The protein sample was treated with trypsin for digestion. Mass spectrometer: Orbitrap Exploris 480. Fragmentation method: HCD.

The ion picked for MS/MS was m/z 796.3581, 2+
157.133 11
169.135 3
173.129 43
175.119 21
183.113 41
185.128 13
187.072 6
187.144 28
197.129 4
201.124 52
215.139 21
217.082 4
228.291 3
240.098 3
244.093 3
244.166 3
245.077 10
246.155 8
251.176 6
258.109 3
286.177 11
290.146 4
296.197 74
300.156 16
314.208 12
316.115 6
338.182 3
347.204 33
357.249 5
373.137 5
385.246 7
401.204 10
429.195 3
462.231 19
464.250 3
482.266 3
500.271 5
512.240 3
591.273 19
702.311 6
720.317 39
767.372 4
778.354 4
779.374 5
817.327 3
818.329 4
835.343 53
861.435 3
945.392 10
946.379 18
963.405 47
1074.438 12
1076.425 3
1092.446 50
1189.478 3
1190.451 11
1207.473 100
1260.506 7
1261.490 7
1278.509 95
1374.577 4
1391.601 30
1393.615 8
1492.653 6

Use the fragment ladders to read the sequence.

Precursor record: m/z 796.3581 | charge 2+ | neutral mass 1590.702 Da.

y ladder from the C-terminus, baseline water + proton = 19.018:
y1 175.119: +156.101 = R
y2 246.155: +71.036 = A
y3 347.204: +101.049 = T
y4 462.231: +115.027 = D
y5 591.273: +129.042 = E
y6 720.317: +129.044 = E
y7 835.343: +115.026 = D
y8 963.405: +128.062 = Q
y9 1092.446: +129.041 = E
y10 1207.473: +115.027 = D
y11 1278.509: +71.036 = A
y12 1391.601: +113.092 = L/I
y13 1492.653: +101.052 = T
Last y ion to MH+: 99.06 = V

b fragments, read from the N-terminus, starting with one proton (1.007):
b2 201.124: +200.117 = a gap consistent with L/I + S, or T + V
b3 314.208: +113.084 = L/I
b4 385.246: +71.038 = A
b5 500.271: +115.025 = D

The matched peptide is VTLADEQDEEDTAR, calculated mass 1590.701 Da. The masses do not tell L from I, so that choice is not read from the ladders.

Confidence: 0.99
Fragment ions:
- 157.133: LA-CO internal
- 173.129: a2
- 175.119: y1
- 183.113: b2-H2O
- 185.128: LA internal
- 187.072: AD internal
- 187.144: TL-CO internal
- 197.129: TL-H2O internal
- 201.124: b2
- 215.139: TL internal
- 217.082: DT internal
- 240.098: EQ-H2O internal
- 244.093: QD internal
- 245.077: DE internal
- 246.155: y2
- 258.109: EQ internal
- 286.177: TLA internal
- 296.197: b3-H2O
- 300.156: LAD internal
- 314.208: b3
- 316.115: ADE internal
- 347.204: y3
- 357.249: a4
- 373.137: DEQ internal
- 385.246: b4
- 401.204: TLAD internal
- 429.195: LADE internal
- 462.231: y4
- 482.266: b5-H2O
- 500.271: b5
- 591.273: y5
- 702.311: y6-H2O
- 720.317: y6
- 817.327: y7-H2O
- 835.343: y7
- 945.392: y8-H2O
- 946.379: y8-NH3
- 963.405: y8
- 1074.438: y9-H2O
- 1092.446: y9
- 1190.451: y10-NH3
- 1207.473: y10
- 1260.506: y11-H2O
- 1261.490: y11-NH3
- 1278.509: y11
- 1374.577: y12-NH3
- 1391.601: y12
- 1492.653: y13